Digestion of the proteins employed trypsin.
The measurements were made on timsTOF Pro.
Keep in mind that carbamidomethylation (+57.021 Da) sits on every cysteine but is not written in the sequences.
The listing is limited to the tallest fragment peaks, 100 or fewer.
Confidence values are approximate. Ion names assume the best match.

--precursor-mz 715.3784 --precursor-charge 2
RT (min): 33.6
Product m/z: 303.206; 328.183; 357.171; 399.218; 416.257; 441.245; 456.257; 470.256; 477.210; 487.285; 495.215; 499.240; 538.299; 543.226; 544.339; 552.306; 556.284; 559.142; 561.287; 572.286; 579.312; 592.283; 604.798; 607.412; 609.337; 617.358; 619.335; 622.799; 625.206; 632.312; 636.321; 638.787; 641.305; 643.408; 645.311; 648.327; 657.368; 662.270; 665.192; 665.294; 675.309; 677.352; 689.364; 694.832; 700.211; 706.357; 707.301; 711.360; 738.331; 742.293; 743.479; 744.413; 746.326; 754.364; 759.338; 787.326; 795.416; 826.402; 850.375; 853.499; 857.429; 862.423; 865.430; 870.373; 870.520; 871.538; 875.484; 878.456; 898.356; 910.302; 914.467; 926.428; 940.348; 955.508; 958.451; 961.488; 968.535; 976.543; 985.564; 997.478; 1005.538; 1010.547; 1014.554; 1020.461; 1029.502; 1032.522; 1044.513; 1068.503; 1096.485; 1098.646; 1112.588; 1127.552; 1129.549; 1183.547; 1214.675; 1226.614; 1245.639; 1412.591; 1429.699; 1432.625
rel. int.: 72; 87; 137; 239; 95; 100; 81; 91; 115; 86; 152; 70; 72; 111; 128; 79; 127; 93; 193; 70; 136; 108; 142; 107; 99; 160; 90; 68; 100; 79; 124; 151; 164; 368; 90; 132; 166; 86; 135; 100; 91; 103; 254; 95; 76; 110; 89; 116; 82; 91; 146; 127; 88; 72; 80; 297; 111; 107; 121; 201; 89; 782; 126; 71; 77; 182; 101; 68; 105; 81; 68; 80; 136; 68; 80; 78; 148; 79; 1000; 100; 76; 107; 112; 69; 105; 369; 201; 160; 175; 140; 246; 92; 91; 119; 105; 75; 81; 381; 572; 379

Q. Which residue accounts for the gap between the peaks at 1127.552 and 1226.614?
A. A residue mass of 99.068, that of valine (V), matches the observed gap of 99.062.

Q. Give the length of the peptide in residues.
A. 13 residues in total.

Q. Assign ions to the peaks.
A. 303.206 (y3); 544.339 (y5); 643.408 (y6); 853.499 (y8-NH3); 870.520 (y8); 968.535 (y9-NH3); 985.564 (y9); 1098.646 (y10); 1127.552 (b10); 1226.614 (b11)

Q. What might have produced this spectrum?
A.
- SEDLDQVVQLVGK (0.99)

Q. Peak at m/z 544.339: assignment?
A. The peak at m/z 544.339 belongs to y5, i.e. the last 5 residues (QLVGK), charge 1+.

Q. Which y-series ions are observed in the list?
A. y3, y5, y6, y8, y9 and y10.